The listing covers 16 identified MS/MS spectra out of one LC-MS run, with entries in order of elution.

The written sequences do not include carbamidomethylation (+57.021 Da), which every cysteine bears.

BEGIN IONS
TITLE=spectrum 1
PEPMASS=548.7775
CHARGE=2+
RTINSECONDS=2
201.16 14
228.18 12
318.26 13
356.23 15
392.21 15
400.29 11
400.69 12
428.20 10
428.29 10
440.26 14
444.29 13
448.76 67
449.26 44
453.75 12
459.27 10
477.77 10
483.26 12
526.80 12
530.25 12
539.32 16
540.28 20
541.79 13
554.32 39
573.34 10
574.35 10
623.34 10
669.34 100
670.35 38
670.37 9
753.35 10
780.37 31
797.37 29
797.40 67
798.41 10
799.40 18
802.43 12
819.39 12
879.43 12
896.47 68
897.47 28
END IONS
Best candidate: TVVQN(+0.98)GANHR
How sure: highly likely, 85%
Also possible: another sequence or form (less likely, 15%)
Chemical formula: C44H73N17O16
Theoretical neutral mass: 1095.5421 Da
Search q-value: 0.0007
Source protein: ERAD-associated E3 ubiquitin-protein ligase component HRD3 (HRD3, Q05787)
Ions assigned: 669.34 (y6), 896.47 (y8), 797.40 (y7), 448.76 (y8^2+), 554.32 (y5), 670.35 (y6 isotope), 780.37 (y7-NH3), 897.47 (y8 isotope), 201.16 (b2), 879.43 (y8-NH3), 400.29 (a4), 798.41 (y7 isotope), 428.29 (b4)

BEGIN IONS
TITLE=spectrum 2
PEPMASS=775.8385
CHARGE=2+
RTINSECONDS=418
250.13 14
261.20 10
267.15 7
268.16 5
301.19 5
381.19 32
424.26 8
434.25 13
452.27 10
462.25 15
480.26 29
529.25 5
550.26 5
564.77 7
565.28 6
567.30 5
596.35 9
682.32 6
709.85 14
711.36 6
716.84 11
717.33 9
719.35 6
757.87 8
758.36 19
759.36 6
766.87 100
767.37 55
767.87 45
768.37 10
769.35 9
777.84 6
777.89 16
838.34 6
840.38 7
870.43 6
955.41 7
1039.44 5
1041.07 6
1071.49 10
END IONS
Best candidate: EHNVSDSADTAYKN
How sure: almost certain, 99%
Chemical formula: C63H95N19O27
Theoretical neutral mass: 1549.6645 Da
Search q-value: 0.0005
Source protein: Restriction of telomere capping protein 1 (RTC1, Q08281)
Ions assigned: 766.87 (p-H2O^2+), 381.19 (b3), 480.26 (b4), 462.25 (b4-H2O), 250.13 (b2-NH3), 709.85 (b13^2+), 1071.49 (y10), 452.27 (a4), 261.20 (y2), 596.35 (y5), 769.35 (b7), 424.26 (y3), 267.15 (b2), 955.41 (b9), 840.38 (b8), 682.32 (b6), 711.36 (y6), 1039.44 (b10-NH3), 550.26 (b5-NH3), 567.30 (b5)

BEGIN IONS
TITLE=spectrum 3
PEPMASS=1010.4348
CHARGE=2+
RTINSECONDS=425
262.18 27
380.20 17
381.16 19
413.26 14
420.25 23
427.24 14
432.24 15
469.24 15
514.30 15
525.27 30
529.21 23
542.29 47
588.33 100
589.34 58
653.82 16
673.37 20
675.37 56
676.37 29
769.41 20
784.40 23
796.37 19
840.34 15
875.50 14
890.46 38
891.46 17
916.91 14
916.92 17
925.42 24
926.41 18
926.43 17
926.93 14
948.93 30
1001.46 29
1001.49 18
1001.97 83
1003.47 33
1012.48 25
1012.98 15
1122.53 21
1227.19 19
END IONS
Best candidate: VAAGNENQDACNTSPASADK
How sure: almost certain, 99%
Chemical formula: C78H126N26O35S
Theoretical neutral mass: 2018.8600 Da
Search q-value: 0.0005
Source protein: Cerevisin (PRB1, P09232)
Ions assigned: 588.33 (y6), 675.37 (y7), 542.29 (b6), 890.46 (y9), 525.27 (b6-NH3), 1001.46 (p-H2O^2+), 676.37 (y7 isotope), 262.18 (y2), 925.42 (y18^2+), 420.25 (y4), 784.40 (b8), 891.46 (y9 isotope), 514.30 (a6), 413.26 (b5)

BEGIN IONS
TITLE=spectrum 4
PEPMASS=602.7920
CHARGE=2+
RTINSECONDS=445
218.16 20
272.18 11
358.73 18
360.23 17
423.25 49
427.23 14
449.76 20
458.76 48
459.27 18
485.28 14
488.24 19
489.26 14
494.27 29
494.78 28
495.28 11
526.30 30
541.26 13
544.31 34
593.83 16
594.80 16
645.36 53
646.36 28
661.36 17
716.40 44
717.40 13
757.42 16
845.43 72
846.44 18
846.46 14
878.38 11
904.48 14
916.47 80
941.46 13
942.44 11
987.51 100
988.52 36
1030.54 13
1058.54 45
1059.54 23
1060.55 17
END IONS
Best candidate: KNDSVTAEAAAQ
How sure: almost certain, 99%
Chemical formula: C48H81N15O21
Theoretical neutral mass: 1203.5731 Da
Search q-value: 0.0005
Source protein: Endoplasmic reticulum transmembrane protein 3 (YET3, Q07451)
Ions assigned: 987.51 (b10), 916.47 (b9), 845.43 (b8), 645.36 (b6), 423.25 (b8^2+), 458.76 (b9^2+), 1058.54 (b11), 716.40 (b7), 988.52 (b10 isotope), 544.31 (b5), 526.30 (b5-H2O), 494.27 (b10^2+), 646.36 (b6 isotope), 218.16 (y2), 358.73 (b7^2+), 846.44 (b8 isotope), 661.36 (y7), 360.23 (y4), 593.83 (p-H2O^2+), 489.26 (y5), 427.23 (b4-H2O), 717.40 (b7 isotope), 1030.54 (a11), 272.18 (y3-NH3)

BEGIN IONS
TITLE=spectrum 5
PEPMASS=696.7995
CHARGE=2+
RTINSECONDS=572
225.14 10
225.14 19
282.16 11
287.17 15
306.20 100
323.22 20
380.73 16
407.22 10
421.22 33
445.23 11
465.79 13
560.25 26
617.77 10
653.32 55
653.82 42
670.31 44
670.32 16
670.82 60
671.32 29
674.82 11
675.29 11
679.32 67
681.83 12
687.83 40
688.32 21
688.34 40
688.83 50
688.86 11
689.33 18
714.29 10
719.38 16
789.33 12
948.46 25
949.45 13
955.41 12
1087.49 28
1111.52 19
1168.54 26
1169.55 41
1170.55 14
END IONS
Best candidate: SHGYDNNAIDMR
How sure: almost certain, 99%
Chemical formula: C56H85N19O21S
Theoretical neutral mass: 1391.5888 Da
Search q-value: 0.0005
Source protein: Ectonucleotide pyrophosphatase/phosphodiesterase 1 (NPP1, P25353)
Ions assigned: 306.20 (y2), 653.32 (y11^2+), 687.83 (p-H2O^2+), 421.22 (y3), 1087.49 (b10), 1168.54 (y10), 560.25 (b5), 948.46 (y8), 1111.52 (y9), 225.14 (b2), 719.38 (y6), 465.79 (y8-H2O^2+), 949.45 (y8 isotope), 955.41 (b9-NH3), 445.23 (b4), 282.16 (b3)

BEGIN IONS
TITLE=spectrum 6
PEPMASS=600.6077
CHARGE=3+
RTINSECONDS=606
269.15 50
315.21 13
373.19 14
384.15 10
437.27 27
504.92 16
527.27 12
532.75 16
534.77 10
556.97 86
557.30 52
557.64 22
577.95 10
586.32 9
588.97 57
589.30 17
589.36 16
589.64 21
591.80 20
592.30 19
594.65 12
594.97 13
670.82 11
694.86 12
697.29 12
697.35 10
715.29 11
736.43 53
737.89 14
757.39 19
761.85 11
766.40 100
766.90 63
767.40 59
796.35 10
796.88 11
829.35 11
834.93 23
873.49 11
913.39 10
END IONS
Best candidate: MHGTGDDNVHFQNSLK
How sure: highly likely, 90%
Chemical formula: C75H114N24O26S
Theoretical neutral mass: 1798.8057 Da
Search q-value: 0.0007
Source protein: Dipeptidyl aminopeptidase B (DAP2, P18962)
Ions assigned: 766.40 (y14^2+), 556.97 (y15^3+), 736.43 (y6), 269.15 (b2), 437.27 (y7^2+), 834.93 (y15^2+), 589.30 (y5), 532.75 (b10^2+), 737.89 (y13^2+), 594.97 (p-H2O^3+), 761.85 (b14-H2O^2+), 873.49 (y7)

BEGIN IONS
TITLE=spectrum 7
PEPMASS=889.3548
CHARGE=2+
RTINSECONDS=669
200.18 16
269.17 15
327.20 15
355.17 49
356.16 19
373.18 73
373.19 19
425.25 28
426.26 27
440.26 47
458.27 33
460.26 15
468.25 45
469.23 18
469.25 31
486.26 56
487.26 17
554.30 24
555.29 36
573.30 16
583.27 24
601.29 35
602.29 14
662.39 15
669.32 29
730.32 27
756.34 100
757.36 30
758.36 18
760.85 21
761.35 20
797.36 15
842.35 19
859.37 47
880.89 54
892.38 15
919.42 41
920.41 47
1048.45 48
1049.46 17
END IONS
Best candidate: EENIDEEYSDEYSR
How sure: almost certain, 99%
Chemical formula: C73H104N18O34
Theoretical neutral mass: 1776.6962 Da
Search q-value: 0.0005
Source protein: Vacuolar basic amino acid transporter VSB1 (VSB1, P53273)
Ions assigned: 756.34 (y6), 373.18 (b3), 486.26 (b4), 355.17 (b3-H2O), 1048.45 (y8), 859.37 (b7), 468.25 (b4-H2O), 919.42 (y7), 601.29 (b5), 458.27 (a4), 757.36 (y6 isotope), 669.32 (y5), 425.25 (y3), 730.32 (b6), 583.27 (b5-H2O), 554.30 (y4), 842.35 (b7-NH3), 487.26 (b4 isotope), 1049.46 (y8 isotope), 573.30 (a5), 460.26 (y7^2+), 602.29 (b5 isotope)

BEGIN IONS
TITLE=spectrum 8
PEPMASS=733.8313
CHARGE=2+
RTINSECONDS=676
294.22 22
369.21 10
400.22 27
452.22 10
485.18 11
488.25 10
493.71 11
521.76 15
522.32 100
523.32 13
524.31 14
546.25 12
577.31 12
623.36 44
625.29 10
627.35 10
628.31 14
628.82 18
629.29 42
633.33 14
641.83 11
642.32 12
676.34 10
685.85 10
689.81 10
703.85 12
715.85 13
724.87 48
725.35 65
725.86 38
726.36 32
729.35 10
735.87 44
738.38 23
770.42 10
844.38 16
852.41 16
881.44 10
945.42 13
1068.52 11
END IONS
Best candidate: PSSQSQNDTPMFK
How sure: almost certain, 99%
Chemical formula: C61H95N17O23S
Theoretical neutral mass: 1465.6507 Da
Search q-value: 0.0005
Source protein: Nucleoporin POM34 (POM34, Q12445)
Ions assigned: 522.32 (y4), 724.87 (p-H2O^2+), 623.36 (y5), 400.22 (b4), 738.38 (y6), 294.22 (y2), 844.38 (b8), 852.41 (y7), 523.32 (y4 isotope), 945.42 (b9), 641.83 (y11^2+), 729.35 (b7)

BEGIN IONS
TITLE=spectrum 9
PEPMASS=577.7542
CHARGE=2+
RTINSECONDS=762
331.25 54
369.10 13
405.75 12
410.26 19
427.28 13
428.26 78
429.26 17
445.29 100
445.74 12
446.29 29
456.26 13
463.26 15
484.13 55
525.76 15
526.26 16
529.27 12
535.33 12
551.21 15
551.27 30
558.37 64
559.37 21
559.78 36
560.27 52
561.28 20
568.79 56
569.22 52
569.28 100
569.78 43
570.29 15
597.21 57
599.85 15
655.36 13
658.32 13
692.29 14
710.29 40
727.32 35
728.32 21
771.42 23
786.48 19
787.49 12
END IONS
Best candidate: NDDDIINGVR and an aluminium ion in place of three protons (+23.958 Da), position not fixed by the fragments
How sure: highly likely, 90%
Source protein: Vacuolar protein 8 (VAC8, P39968)
Ions assigned: 445.29 (y4), 558.37 (y5), 597.21 (b5), 568.79 (p-H2O^2+), 484.13 (b4), 331.25 (y3), 710.29 (b6), 559.37 (y5 isotope), 786.48 (y7), 463.26 (y8^2+), 692.29 (b6-H2O), 369.10 (b3), 427.28 (y4-H2O), 787.49 (y7 isotope)

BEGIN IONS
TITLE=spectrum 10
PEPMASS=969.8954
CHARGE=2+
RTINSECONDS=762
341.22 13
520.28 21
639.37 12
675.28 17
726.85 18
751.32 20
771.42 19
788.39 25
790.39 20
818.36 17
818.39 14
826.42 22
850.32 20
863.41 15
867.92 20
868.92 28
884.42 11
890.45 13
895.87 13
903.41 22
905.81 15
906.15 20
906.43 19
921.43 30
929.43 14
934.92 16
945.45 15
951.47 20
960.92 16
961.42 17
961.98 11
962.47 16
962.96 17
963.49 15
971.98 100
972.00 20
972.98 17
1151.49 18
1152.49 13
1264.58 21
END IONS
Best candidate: AMVEDELDDAQDSDETR
How sure: highly likely, 90%
Chemical formula: C75H119N21O37S
Theoretical neutral mass: 1937.7796 Da
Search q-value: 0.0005
Source protein: T-complex protein 1 subunit zeta (CCT6, P39079)
Ions assigned: 921.43 (y8), 868.92 (y15^2+), 788.39 (b7), 903.41 (b8), 520.28 (y4), 1264.58 (y11), 850.32 (y7), 1151.49 (y10), 675.28 (b6), 960.92 (p-H2O^2+), 1152.49 (y10 isotope)

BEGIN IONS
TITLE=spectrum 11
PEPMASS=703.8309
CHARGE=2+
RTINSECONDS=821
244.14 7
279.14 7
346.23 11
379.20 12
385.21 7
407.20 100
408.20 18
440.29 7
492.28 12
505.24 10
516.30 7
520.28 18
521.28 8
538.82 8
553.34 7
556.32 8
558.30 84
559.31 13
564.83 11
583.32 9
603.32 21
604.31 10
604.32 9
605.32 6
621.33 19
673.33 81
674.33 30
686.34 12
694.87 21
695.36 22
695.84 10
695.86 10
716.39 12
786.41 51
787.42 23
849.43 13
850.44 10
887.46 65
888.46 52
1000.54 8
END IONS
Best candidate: YDQLTIDPN(+0.98)GNR
How sure: highly likely, 90%
Also possible: YDQLTIDPNGN(+0.98)R (less likely, 5%)
Too few site-determining ions to place the modification firmly.
Chemical formula: C59H91N17O23
Theoretical neutral mass: 1405.6474 Da
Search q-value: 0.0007
Source protein: ATP-dependent bile acid permease (YBT1, P32386)
Ions assigned for the leading candidate: 407.20 (b3), 558.30 (y5), 673.33 (y6), 887.46 (y8), 786.41 (y7), 674.33 (y6 isotope), 787.42 (y7 isotope), 603.32 (b5-H2O), 694.87 (p-H2O^2+), 621.33 (b5), 520.28 (b4), 408.20 (b3 isotope), 849.43 (b7), 559.31 (y5 isotope), 492.28 (a4), 379.20 (a3), 716.39 (b6-H2O), 564.83 (y10^2+), 346.23 (y3), 521.28 (b4 isotope), 1000.54 (y9), 279.14 (b2)

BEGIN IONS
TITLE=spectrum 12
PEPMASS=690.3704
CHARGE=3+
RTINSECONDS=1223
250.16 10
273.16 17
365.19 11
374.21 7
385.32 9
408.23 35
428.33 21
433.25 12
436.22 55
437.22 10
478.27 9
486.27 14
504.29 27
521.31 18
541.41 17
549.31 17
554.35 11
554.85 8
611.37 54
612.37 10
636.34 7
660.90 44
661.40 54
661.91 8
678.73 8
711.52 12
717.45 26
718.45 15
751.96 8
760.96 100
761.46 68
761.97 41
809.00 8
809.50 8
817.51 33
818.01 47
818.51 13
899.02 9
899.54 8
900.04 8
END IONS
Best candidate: ASNYISIVNN(+0.98)GSHGLLPAIK
How sure: highly likely, 85%
Also possible: ASNYISIVN(+0.98)NGSHGLLPAIK (less likely, 5%)
Too few site-determining ions to place the modification firmly.
Chemical formula: C92H149N25O29
Theoretical neutral mass: 2068.0953 Da
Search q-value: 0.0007
Source protein: Vacuole morphology and inheritance protein 14 (VAC14, Q06708)
Ions assigned for the leading candidate: 760.96 (y15^2+), 436.22 (b4), 611.37 (y12^2+ or b12^2+), 660.90 (y13^2+), 408.23 (y12^3+ or a4), 817.51 (y16^2+), 717.45 (y14^2+), 428.33 (y4), 521.31 (a5), 541.41 (y5), 549.31 (b5), 273.16 (b3), 711.52 (y7), 554.35 (y11^2+), 437.22 (b4 isotope), 899.02 (y17^2+), 751.96 (y15-H2O^2+), 636.34 (b6)

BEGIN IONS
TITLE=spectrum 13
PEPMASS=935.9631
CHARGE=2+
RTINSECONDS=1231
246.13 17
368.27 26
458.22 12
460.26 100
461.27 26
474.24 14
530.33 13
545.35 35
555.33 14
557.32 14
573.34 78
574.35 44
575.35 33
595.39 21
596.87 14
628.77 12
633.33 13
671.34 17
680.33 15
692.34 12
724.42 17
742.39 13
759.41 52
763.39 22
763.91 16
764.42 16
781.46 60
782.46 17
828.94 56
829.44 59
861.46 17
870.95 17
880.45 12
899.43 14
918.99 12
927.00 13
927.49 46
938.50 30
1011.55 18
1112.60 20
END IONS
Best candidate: TIMNIDATTEGENLHVL
How sure: almost certain, 99%
Chemical formula: C79H131N21O29S
Theoretical neutral mass: 1869.9142 Da
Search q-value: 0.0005
Source protein: Intermembrane lipid transfer protein VPS13 (VPS13, Q07878)
Ions assigned: 460.26 (b4), 573.34 (b5), 781.46 (y7), 828.94 (y15^2+), 759.41 (b7), 545.35 (a5), 368.27 (y3), 461.27 (b4 isotope), 763.39 (y14^2+ or y7-H2O), 595.39 (y5), 1112.60 (y10), 1011.55 (y9), 671.34 (b6-NH3), 782.46 (y7 isotope), 724.42 (y6), 555.33 (b5-H2O), 927.00 (p-H2O^2+), 742.39 (b7-NH3)

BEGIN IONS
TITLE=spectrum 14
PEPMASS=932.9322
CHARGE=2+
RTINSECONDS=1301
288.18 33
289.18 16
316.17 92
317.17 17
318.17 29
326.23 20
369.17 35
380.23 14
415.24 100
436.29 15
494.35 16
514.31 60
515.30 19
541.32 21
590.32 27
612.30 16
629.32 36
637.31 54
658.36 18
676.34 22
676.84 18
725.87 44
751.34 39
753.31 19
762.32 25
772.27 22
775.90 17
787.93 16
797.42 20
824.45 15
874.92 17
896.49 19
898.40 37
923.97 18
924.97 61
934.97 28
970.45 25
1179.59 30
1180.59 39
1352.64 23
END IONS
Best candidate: WEVVN(+0.98)GPLAFDSMENR
How sure: almost certain, 98%
Chemical formula: C82H121N21O27S
Theoretical neutral mass: 1863.8461 Da
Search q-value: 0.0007
Source protein: Dipeptidyl aminopeptidase B (DAP2, P18962)
Ions assigned: 415.24 (b3), 316.17 (b2), 514.31 (b4), 725.87 (y13^2+), 751.34 (y6), 898.40 (y7), 629.32 (b5), 288.18 (a2), 1179.59 (y10), 590.32 (y10^2+), 676.34 (y12^2+), 896.49 (b8), 515.30 (b4 isotope), 658.36 (a6), 923.97 (p-H2O^2+), 289.18 (y2), 612.30 (b5-NH3)

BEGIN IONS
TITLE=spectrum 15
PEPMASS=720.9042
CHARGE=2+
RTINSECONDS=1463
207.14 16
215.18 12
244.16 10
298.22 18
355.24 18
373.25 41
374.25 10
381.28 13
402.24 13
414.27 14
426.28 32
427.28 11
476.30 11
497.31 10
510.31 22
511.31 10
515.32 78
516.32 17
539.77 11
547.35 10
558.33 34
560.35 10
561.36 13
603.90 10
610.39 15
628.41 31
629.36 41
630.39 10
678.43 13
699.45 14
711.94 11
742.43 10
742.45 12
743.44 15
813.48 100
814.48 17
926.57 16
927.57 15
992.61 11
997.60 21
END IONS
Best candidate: SAITAALAIAHTIST
How sure: almost certain, 99%
Chemical formula: C63H109N17O21
Theoretical neutral mass: 1439.7984 Da
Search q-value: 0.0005
Source protein: Vacuolar arginine/histidine antiporter YPQ2 (YPQ2, Q06328)
Ions assigned: 813.48 (y8), 515.32 (b6), 373.25 (b4), 629.36 (y6), 558.33 (y5), 426.28 (b5-H2O), 628.41 (b7), 997.60 (y10), 355.24 (b4-H2O), 516.32 (b6 isotope), 814.48 (y8 isotope), 926.57 (y9), 207.14 (y2), 610.39 (b7-H2O), 699.45 (b8), 561.36 (b12^2+), 742.45 (y7), 992.61 (a11), 427.28 (b5-H2O isotope), 711.94 (p-H2O^2+), 630.39 (y6 isotope), 244.16 (a3), 374.25 (b4 isotope), 497.31 (b6-H2O)

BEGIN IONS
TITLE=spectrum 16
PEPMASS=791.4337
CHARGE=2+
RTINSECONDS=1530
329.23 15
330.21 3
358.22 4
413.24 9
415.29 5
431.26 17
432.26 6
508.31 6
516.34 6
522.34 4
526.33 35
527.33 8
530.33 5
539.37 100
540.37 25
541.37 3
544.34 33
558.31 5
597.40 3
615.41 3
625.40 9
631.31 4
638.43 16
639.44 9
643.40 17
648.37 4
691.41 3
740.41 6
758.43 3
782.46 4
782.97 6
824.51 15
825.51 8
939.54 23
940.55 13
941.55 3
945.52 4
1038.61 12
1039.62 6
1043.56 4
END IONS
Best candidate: SLETLVDWVPIGPR
How sure: almost certain, 99%
Chemical formula: C73H116N18O21
Theoretical neutral mass: 1580.8562 Da
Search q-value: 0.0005
Source protein: Vesicular-fusion protein SEC18 (SEC18, P18759)
Ions assigned: 539.37 (y5), 526.33 (b5-H2O), 544.34 (b5), 540.37 (y5 isotope), 939.54 (y8), 643.40 (b6), 431.26 (b4), 638.43 (y6), 824.51 (y7), 329.23 (y3), 940.55 (y8 isotope), 1038.61 (y9), 413.24 (b4-H2O), 639.44 (y6 isotope), 625.40 (b6-H2O), 527.33 (b5-H2O isotope), 825.51 (y7 isotope), 1039.62 (y9 isotope), 516.34 (a5), 740.41 (b7-H2O), 432.26 (b4 isotope), 1043.56 (b9), 522.34 (y5-NH3), 782.46 (p-H2O^2+), 758.43 (b7), 330.21 (b3), 615.41 (a6), 691.41 (y12^2+)

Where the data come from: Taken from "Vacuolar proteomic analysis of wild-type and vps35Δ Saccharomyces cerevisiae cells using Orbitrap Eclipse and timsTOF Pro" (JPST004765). The sample originates from Saccharomyces cerevisiae. Vacuoles isolated from stationary-phase yeast cells; label-free LC-MS/MS acquired on Orbitrap Eclipse and timsTOF Pro for cross-validation. Conditions of this sample: strain: BY4741; material: isolated vacuoles; genotype: vps35 deletion; time: stationary phase. Cleaved with trypsin. Fragments were measured at unit resolution, so match them within 0.5 m/z.